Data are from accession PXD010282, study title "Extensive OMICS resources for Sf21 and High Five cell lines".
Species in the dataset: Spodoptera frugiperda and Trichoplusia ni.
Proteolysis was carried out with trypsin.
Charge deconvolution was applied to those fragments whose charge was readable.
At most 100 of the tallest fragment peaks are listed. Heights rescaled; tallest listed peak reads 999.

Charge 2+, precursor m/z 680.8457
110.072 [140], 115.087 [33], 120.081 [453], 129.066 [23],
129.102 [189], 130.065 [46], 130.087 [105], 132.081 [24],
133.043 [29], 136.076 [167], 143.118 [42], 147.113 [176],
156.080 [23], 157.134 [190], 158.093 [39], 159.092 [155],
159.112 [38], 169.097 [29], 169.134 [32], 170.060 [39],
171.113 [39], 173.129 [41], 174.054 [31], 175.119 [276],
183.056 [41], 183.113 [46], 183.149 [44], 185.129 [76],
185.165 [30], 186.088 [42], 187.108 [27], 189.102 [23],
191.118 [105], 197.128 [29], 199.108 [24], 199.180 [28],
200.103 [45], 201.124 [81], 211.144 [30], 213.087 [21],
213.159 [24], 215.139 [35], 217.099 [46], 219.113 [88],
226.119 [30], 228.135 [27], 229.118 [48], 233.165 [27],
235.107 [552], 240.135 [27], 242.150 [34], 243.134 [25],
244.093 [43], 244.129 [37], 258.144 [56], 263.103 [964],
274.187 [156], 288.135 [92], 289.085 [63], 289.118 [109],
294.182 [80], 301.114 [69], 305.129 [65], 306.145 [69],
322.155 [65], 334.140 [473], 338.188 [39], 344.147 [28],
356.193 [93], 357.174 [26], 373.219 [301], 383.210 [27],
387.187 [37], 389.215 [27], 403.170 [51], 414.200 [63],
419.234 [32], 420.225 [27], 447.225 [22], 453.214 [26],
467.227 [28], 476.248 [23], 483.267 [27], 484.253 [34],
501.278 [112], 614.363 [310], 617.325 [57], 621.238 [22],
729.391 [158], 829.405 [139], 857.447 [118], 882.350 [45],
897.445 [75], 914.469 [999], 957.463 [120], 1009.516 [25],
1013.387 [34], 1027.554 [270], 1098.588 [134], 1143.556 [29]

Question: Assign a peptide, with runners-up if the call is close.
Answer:
1) N(deam)FAIGQDIQPTR, very high, 98%

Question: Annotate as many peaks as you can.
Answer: 175.119 -> y(1), 373.219 -> y(3), 501.278 -> y(4), 614.363 -> y(5), 729.391 -> y(6), 857.447 -> y(7), 914.469 -> y(8), 1027.554 -> y(9), 1098.588 -> y(10), 263.103 -> b(2), 334.140 -> b(3), 447.225 -> b(4), 158.093 -> y(1)-NH3, 356.193 -> y(3)-NH3, 483.267 -> y(4)-H2O, 484.253 -> y(4)-NH3, 420.225 -> y(7)-H2O²⁺, 897.445 -> y(8)-NH3, 235.107 -> a(2), 306.145 -> a(3), 143.118 -> internal-IG-CO, 157.134 -> internal-AI-CO, 171.113 -> internal-IG, 185.129 -> internal-AI, 186.088 -> internal-GQ, 191.118 -> internal-FA-CO, 199.108 -> internal-PT, 201.124 -> internal-DI-CO, 219.113 -> internal-FA, 226.119 -> internal-QP, 229.118 -> internal-DI, 242.150 -> internal-IQ, 244.093 -> internal-QD, 301.114 -> internal-GQD, 357.174 -> internal-QDI, 414.200 -> internal-IGQD, 120.081 -> imm F